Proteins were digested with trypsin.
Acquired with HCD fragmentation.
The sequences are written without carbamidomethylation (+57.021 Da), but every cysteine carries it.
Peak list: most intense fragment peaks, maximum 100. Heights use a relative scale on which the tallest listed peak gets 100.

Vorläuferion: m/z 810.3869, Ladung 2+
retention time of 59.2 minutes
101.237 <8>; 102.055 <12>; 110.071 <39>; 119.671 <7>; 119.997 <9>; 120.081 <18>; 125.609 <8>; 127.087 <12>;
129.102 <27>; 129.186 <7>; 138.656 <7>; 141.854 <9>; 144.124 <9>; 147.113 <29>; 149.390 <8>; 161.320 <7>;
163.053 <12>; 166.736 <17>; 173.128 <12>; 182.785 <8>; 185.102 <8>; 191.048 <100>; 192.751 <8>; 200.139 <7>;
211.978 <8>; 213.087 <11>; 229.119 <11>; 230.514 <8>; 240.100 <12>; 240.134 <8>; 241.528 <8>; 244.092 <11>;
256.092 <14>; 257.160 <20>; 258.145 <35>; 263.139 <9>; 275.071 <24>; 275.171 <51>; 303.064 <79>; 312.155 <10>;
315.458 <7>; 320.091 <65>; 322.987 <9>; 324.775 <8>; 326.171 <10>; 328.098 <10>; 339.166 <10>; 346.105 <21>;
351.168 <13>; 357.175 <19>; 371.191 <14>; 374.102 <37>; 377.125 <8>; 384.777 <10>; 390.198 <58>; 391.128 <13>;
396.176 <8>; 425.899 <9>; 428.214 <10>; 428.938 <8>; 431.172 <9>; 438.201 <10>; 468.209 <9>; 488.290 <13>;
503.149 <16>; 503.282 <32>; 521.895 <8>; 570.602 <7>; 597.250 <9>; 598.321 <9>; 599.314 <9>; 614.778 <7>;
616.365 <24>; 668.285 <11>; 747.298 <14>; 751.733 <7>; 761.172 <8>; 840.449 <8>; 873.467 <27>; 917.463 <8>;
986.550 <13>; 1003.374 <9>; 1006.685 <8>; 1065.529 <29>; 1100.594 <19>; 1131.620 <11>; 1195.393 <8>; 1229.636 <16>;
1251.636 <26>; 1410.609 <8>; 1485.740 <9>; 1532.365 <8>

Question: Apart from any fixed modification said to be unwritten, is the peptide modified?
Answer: Yes, record carbamylation on the N-terminus and oxidation on M1.

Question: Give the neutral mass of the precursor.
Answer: 1618.759 Da, where the mass equals 2 times (m/z − 1.00728).

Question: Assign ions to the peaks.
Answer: Imm-E = 102.055 | y1-H2O = 129.102 | y1 = 147.113 | a1 = 163.053 | b1 = 191.048 | b2-CH4SO = 256.092 | y2-H2O = 257.160 | y2-NH3 = 258.145 | y2 = 275.171 | b2 = 320.091 | int ENL-H2O = 339.166 | int ENL = 357.175 | int LEQ = 371.191 | y3 = 390.198 | b3 = 391.128 | int AENL = 428.214 | y4 = 503.282 | y5 = 616.365 | b6 = 747.298 | y7 = 873.467 | y8 = 986.550 | y9 = 1100.594 | y10 = 1229.636

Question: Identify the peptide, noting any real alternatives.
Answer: [Carbamyl]-M[Oxidation]EAENLEQLIDQK [confident]